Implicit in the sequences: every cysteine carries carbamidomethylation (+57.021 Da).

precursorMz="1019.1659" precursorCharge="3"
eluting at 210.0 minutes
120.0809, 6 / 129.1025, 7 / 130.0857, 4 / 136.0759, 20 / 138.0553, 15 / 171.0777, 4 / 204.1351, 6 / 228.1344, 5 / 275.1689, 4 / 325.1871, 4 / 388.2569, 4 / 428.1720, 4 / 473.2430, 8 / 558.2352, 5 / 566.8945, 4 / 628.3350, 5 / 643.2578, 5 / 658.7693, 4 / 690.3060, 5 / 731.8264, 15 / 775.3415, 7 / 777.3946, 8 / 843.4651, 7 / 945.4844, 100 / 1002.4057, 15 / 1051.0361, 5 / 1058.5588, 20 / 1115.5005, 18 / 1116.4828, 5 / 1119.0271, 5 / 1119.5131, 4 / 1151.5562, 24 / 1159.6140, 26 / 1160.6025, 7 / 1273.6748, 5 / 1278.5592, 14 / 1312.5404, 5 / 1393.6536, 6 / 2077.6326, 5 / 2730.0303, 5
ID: FPPSQDASGDLYTTSSQLTLPATQCLAGK isolated at M+1
Match confidence: 90%
Next best: none
Formula: C132H208N34O47S
Intensity explained: 64%
Bonds covered: 10 of 28
Neutral mass: 3054.476 Da (M+1 peak)
Stretches of unproven order: F1-D10, T13-L18, P21-A22, T23-C25, G28-K29
Assignments: 204.14 [y2]; 275.17 [y3]; 388.26 [y4]; 777.39 [y7]; 945.48 [y9]; 473.24 [y9++]; 1058.56 [y10]; 1159.61 [y11]; 1002.41 [b10]; 1115.50 [b11]; 1278.56 [b12]; 129.10 [y1-H2O]; 130.09 [y1-NH3]; 628.34 [y12-NH3++]; 558.24 [PATQC internal]; 120.08 [imm(F)]; 136.08 [imm(Y)]

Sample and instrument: The sample material stems from Homo sapiens. The sample: fraction: 10. Tandem mass spectra were obtained by HCD.